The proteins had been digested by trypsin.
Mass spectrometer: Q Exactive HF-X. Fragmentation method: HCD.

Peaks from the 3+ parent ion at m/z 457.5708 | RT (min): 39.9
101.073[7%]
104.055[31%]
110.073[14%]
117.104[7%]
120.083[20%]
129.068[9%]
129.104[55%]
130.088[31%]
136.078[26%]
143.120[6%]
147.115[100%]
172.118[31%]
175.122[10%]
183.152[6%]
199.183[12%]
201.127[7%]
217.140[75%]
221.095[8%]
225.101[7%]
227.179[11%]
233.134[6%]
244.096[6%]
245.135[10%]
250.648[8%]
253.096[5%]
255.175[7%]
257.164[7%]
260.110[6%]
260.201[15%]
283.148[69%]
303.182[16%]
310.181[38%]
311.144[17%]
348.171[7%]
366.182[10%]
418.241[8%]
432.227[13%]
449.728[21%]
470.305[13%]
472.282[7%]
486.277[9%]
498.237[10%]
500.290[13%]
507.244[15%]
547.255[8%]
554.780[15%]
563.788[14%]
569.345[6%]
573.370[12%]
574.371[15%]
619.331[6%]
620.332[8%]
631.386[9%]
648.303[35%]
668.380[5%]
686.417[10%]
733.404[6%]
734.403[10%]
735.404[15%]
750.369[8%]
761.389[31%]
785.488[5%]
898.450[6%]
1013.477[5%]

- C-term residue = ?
  R (arginine).

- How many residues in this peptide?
  The peptide has 11 residues.

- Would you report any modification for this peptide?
  Yes: deamidation on N4.

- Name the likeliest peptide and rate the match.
  MILN(+0.98)HLTDEQR
Posterior probability: 0.99
Competing matches: none close

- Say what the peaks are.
  175.122  y1+
303.182  y2+
432.227  y3+
547.255  y4+
648.303  y5+
761.389  y6+
898.450  y7+
449.728  y7++
1013.477  y8+
507.244  y8++
563.788  y9++
620.332  y10++
245.135  b2+
498.237  y8-H2O++
554.780  y9-H2O++
217.140  a2+
366.182  LN(+0.98)H internal
101.073  Q immonium
104.055  M immonium
110.073  H immonium

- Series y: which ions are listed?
  y1, y2, y3, y4, y5, y6, y7, y8, y9 and y10.

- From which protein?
  Probable DNA-directed RNA polymerase subunit delta (rpoE, A0A1D2LST6, Brochothrix thermosphacta), residues 1 to 11.